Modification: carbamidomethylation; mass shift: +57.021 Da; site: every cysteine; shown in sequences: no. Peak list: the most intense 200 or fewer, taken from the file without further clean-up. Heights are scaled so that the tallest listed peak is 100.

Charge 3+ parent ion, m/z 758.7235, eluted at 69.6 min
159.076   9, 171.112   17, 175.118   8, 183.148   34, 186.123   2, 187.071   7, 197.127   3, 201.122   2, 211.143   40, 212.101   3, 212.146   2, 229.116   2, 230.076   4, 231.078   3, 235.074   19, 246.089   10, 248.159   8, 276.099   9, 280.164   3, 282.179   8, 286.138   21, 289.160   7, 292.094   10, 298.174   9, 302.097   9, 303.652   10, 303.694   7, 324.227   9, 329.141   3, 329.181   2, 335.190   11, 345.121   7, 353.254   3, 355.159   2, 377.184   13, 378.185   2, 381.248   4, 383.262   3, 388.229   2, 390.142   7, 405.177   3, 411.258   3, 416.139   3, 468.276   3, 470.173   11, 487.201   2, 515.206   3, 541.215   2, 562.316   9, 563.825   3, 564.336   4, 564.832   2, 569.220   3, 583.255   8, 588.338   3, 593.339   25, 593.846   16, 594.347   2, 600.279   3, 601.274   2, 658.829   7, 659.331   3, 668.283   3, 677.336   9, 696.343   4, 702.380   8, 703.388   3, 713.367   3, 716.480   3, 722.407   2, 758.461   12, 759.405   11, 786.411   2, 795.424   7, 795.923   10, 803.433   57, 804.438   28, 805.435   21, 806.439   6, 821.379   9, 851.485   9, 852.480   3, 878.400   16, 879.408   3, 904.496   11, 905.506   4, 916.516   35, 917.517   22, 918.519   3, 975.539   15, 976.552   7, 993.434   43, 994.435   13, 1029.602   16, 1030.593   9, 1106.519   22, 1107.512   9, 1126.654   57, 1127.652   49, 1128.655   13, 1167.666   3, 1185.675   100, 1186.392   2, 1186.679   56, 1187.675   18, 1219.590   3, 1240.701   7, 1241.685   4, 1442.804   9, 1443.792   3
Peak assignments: 248.159 = y2 | 335.190 = y3 | 562.316 = y5 | 677.336 = y6 | 904.496 = y8 | 975.539 = y9 | 1185.675 = y11 | 593.339 = y11^2+ | 1442.804 = y14 | 795.424 = y15^2+ | 171.112 = b2 | 286.138 = b3 | 1167.666 = y11-H2O | 786.411 = y15-H2O^2+ | 569.220 = b6-NH3 | 668.283 = b7-NH3 | 282.179 = int(PLA) | 292.094 = int(M(+15.99)SG) | 302.097 = int(DAD) | 324.227 = int(IPL) | 329.141 = int(DNV) | 381.248 = int(GIPL) | 405.177 = int(M(+15.99)SGI) | 416.139 = int(DADN) | 593.846 = y11^2+ iso1 | 594.347 = y11^2+ iso2 | 795.923 = y15^2+ iso1 | 905.506 = y8 iso1 | 1186.679 = y11 iso1 | 1187.675 = y11 iso2
Interpretation: GIDADNVM(+15.99)SGIPLAVKDNISTK
Match confidence: 0.99
Lower-ranked matches: nothing close
Modified residues: oxidation on M8 | Formula: C96H164N26O35S | Error: -3.8 ppm | Bonds covered: 11 of 21 | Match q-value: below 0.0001 | From protein: Glutamyl-tRNA(Gln) amidotransferase subunit A (gatA, Q8DSG5) | Position in protein: 62-83 | Observed mass: 2273.149 Da | Order not shown by the fragments: G1-I2, A4-V7, S9-I11, P12-L13, V15-K16, N18-I19, T21-K22
Looks chimeric with: SGMNPLITNSLVNR (2+), giving 175.118 = y1 | 276.099 = b3 | 289.160 = y2 | 388.229 = y3 | 390.142 = b4 | 588.338 = y5 | 600.279 = b6 | 702.380 = y6 | 803.433 = y7 | 916.516 = y8 | 1029.602 = y9 | 1126.654 = y10

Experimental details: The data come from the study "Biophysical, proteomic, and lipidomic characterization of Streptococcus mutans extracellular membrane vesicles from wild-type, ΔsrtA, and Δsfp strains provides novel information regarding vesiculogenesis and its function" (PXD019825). The sample is from Streptococcus mutans serotype C. Sample details: material: cytoplasmic membrane; medium: Terleckyj defined medium; genotype: wild type. The proteins underwent trypsin digestion. Instrument of acquisition: Q Exactive HF.